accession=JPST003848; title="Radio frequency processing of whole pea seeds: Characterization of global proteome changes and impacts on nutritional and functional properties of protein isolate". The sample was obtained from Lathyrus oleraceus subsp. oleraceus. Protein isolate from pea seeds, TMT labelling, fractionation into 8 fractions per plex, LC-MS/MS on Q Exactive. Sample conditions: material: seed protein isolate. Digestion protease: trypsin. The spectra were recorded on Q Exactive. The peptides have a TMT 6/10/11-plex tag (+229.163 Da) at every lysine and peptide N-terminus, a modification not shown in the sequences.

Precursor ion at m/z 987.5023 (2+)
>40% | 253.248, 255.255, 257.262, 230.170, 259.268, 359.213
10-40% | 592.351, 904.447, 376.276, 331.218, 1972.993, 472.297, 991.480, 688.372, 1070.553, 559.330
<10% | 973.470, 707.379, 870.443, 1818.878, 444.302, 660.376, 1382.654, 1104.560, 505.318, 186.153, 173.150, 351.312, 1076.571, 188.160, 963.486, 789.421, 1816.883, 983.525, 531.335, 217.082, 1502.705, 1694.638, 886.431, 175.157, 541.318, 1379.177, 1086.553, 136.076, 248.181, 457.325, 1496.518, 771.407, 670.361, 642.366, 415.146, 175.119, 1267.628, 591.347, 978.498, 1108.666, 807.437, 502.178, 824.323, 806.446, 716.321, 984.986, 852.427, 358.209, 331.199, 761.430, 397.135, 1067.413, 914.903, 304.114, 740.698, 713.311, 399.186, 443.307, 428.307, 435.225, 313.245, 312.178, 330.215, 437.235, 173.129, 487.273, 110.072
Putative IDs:
* ELSETDSIYDSEK - 0.99
Mods: only the fixed ones | Formula: C79[13C]8H138N16[15N]2O33 | Calculated monoisotopic mass: 1972.9883 Da | Precursor mass error: +0.9 ppm | Share of listed intensity explained: 48% | Bond coverage: 12 of 12 | Measured neutral mass: 1972.990 Da
Peak assignments: Imm-Y (136.076), cleaved tag (230.170), int TDS (304.114), a1 (331.218), b1 (359.213), y1 (376.276), a2 (444.302), b2 (472.297), y2 (505.318), a3 (531.335), b3-H2O (541.318), b3 (559.330), y3 (592.351), a4 (660.376), b4-H2O (670.361), b4 (688.372), y4 (707.379), a5 (761.430), b5-H2O (771.407), b5 (789.421), y5-H2O (852.427), y5 (870.443), b6-H2O (886.431), b6 (904.447), a7 (963.486), b7-H2O (973.470), precursor-H2O^2 (978.498), y6 (983.525), b7 (991.480), y7 (1070.553), a8 (1076.571), b8-H2O (1086.553), b8 (1104.560), b9 (1267.628), b10 (1382.654), y11 (1502.705)